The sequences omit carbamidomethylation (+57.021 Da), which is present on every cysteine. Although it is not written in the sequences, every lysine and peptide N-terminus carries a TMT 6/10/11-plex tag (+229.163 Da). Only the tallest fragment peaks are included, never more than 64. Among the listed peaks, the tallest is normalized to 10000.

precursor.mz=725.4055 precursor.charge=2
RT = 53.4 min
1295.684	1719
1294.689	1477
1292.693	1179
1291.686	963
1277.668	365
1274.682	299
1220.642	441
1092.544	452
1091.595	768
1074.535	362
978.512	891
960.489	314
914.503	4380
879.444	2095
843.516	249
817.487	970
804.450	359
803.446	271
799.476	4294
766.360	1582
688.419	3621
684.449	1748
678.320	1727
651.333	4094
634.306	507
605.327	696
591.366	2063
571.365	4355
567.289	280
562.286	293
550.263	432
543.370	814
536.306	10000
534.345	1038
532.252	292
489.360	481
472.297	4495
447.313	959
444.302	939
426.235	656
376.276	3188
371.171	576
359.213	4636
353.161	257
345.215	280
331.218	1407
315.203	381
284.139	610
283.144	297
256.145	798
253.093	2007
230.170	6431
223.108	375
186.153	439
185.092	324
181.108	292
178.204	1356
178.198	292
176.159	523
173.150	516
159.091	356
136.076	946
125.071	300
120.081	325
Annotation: y1 +K (376.28), y2 +C (536.31), y3 +N(deam) (651.33), y4 +D (766.36), y5 +L (879.44), y6 +V (978.51), y7 +L (1091.60), b1 +E (359.21), b2 +L (472.30), b3 +V (571.37), b4 +L (684.45), b5 +D (799.48), b6 +N(deam) (914.50), b7 +C (1074.54), y3-17 (634.31), a1 (331.22), a2 (444.30), a3 (543.37), cleaved tag (230.17)
Putative peptide: ELVLDN(deam)CK, probability 99%
Modified residues: deamidation on N6
Formula: C57[13C]8H110N12[15N]2O20S
Theoretical neutral mass: 1448.7951 Da
Mass error: +1.0 ppm
Intensity explained: 63%
Cleavages seen: 7 of 7
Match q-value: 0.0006
Measured neutral mass: 1448.796 Da
Order not shown by the fragments: none

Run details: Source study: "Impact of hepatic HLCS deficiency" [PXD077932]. Taxon: Mus musculus. Sample details: run type: fraction series; material: liver; genotype: Hlcs floxed; time: 24 h fasted; tmt mix: eGFP-injected control and iCre-injected Hlcs liver knockout; fraction: 15. The peptides result from digestion with trypsin. Fragmentation by HCD; spectra measured on Orbitrap Fusion Lumos.